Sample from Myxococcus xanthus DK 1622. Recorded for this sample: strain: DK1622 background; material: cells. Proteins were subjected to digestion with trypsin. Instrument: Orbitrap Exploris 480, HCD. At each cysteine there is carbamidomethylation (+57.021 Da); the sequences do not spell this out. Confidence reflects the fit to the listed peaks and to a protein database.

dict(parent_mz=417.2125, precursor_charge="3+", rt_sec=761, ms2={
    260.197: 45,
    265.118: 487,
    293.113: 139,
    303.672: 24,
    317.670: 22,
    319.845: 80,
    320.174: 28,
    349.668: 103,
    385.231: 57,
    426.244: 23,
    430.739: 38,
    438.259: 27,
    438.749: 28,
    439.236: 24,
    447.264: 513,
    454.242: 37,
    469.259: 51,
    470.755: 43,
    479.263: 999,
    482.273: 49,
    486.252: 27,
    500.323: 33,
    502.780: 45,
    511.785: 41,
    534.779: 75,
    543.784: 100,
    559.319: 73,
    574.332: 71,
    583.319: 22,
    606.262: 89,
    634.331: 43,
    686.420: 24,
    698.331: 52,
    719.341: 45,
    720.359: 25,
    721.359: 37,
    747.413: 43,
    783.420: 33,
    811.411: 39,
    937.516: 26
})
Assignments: 260.20 -> y2 | 265.12 -> a2 | 293.11 -> b2 | 319.85 -> y8^3 | 430.74 -> y7^2 | 447.26 -> y8-CH4SO^2 | 454.24 -> int(EPAR) | 470.76 -> y8-NH3^2 | 479.26 -> y8^2 | 511.79 -> y9-CH4SO^2 | 534.78 -> y9-H2O^2 | 543.78 -> y9^2 | 698.33 -> int(PAREPM[+15.9949])
Top candidate: YEPAREPM[+15.9949]LK
Est. probability: 90%
Chemical formula: C55H88N14O17S
Intensity explained: 70%
Bonds covered: 4 of 9
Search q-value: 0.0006
Organism: Myxococcus xanthus